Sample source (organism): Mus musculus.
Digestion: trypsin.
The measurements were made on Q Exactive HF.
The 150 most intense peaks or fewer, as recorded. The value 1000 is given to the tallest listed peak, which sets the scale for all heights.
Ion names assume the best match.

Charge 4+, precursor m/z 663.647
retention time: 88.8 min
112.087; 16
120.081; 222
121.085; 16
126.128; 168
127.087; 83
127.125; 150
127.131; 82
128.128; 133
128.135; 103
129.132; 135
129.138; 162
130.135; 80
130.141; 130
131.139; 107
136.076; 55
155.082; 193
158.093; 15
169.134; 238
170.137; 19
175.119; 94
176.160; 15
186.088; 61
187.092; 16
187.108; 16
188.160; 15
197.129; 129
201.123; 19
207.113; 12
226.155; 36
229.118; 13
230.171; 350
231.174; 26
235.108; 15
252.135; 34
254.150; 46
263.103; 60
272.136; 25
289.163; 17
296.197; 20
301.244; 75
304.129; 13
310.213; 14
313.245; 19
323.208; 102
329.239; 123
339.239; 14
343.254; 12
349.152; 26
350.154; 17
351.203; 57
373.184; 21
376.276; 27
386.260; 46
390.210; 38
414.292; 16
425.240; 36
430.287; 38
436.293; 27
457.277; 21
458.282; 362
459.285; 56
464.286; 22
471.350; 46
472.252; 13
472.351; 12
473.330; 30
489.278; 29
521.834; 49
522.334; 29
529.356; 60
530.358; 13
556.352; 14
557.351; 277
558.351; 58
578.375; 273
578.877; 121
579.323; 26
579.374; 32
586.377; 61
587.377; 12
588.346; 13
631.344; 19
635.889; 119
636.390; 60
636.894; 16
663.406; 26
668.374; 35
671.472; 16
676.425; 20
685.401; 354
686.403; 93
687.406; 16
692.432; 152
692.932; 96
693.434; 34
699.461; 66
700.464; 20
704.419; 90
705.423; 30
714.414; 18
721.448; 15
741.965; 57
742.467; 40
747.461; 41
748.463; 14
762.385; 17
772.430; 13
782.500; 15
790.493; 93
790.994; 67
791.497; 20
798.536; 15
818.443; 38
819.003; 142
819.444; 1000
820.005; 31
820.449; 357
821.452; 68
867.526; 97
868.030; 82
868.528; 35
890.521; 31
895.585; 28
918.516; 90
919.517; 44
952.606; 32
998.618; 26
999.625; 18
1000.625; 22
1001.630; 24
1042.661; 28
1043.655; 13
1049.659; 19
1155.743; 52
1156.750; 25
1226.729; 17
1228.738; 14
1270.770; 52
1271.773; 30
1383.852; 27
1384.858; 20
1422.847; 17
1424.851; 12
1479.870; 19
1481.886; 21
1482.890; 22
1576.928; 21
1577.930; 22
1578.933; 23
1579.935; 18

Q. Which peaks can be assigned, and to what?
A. y1 175.12, y2 289.16, y3 390.21, y4 489.28, y5 588.35, y6 685.40, y7 1042.66, y7++ 521.83, y8 1155.74, y8++ 578.38, y9 1270.77, y9++ 635.89, y10 1383.85, y10++ 692.43, y11++ 741.97, y12++ 790.49, y13++ 819.00, y14++ 867.53, b1 329.24, b2 458.28, b3 557.35, b4 704.42, b5 819.44, b6 918.52, y1-NH3 158.09, y2-NH3 272.14, y3-NH3 373.18, y4-NH3 472.25, y6-NH3 668.37, a1 301.24, a2 430.29, a3 529.36, a4 676.43, a6 890.52, int(PG-CO) 127.09, int(PG) 155.08, int(VP-CO) 169.13, int(VP) 197.13, int(VT) 201.12, int(EV) 229.12, int(FD-CO) 235.11, int(PGP) 252.14, int(VPG) 254.15, int(FD) 263.10, int(PVV) 296.20, int(PVL) 310.21, int(VPGP) 351.20, int(PVLD) 425.24, int(PGPVL) 464.29, int(LK(+229.16)) 471.35, int(DLK(+229.16)) 586.38, int(LDLK(+229.16)) 699.46, int(PVLDLK(+229.16)) 895.59, imm(R-NH3) 112.09, imm(F) 120.08, tag ion 230.17, reporter 126.13, reporter 127.13, reporter 127.13, reporter 128.13, reporter 128.14, reporter 129.13, reporter 129.14, reporter 130.14, reporter 130.14, reporter 131.14, imm(F) isotope 121.09, int(VP-CO) isotope 170.14, tag ion isotope 231.17, b2 isotope 459.29, int(LK(+229.16)) isotope 472.35, y7++ isotope 522.33, a3 isotope 530.36, b3 isotope 558.35, y8++ isotope 578.88, y8++ 2nd isotope 579.37, int(DLK(+229.16)) isotope 587.38, y9++ isotope 636.39, y9++ 2nd isotope 636.89, y6 isotope 686.40, y6 2nd isotope 687.41, y10++ isotope 692.93, y10++ 2nd isotope 693.43, int(LDLK(+229.16)) isotope 700.46, b4 isotope 705.42, y11++ isotope 742.47, y12++ isotope 790.99, y12++ 2nd isotope 791.50, b5 isotope 820.45, b5 2nd isotope 821.45, y14++ isotope 868.03, y14++ 2nd isotope 868.53, b6 isotope 919.52, y7 isotope 1043.66, y8 isotope 1156.75, y9 isotope 1271.77, y10 isotope 1384.86

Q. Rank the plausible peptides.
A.
* (+229.16)-VEVFDVPGPVLDLK(+229.16)PVVTNR (confidence 0.99)